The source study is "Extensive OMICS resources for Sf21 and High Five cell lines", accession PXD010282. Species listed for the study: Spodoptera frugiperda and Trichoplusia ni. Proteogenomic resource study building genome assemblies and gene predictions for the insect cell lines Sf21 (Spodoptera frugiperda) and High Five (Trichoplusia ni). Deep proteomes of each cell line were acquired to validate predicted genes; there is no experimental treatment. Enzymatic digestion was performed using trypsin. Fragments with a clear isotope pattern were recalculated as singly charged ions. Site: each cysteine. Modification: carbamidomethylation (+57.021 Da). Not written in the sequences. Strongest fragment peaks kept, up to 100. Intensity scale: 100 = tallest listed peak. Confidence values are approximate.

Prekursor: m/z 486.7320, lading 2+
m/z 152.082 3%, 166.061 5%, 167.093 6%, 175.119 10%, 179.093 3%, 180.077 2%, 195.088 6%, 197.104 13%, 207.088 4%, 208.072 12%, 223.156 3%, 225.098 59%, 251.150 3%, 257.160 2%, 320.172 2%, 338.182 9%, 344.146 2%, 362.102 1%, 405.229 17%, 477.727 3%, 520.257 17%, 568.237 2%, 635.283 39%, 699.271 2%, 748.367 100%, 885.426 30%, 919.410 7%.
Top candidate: SHLDDMVR, confident
Modified residues: none | Formula: C39H65N13O14S | Theoretical neutral mass: 971.4495 Da | Error: -0.0 ppm | Bonds covered: 7 of 7 | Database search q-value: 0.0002 | Neutral mass: 971.449 Da
Identified fragments: 175.12: y1 | 405.23: y3 | 520.26: y4 | 635.28: y5 | 748.37: y6 | 885.43: y7 | 225.10: b2 | 338.18: b3 | 568.24: b5 | 699.27: b6 | 257.16: y2-NH3 | 207.09: b2-H2O | 320.17: b3-H2O | 197.10: a2 | 477.73: parent-H2O++ | 223.16: internal HL-CO | 251.15: internal HL | 344.15: internal LDD | 362.10: internal DDM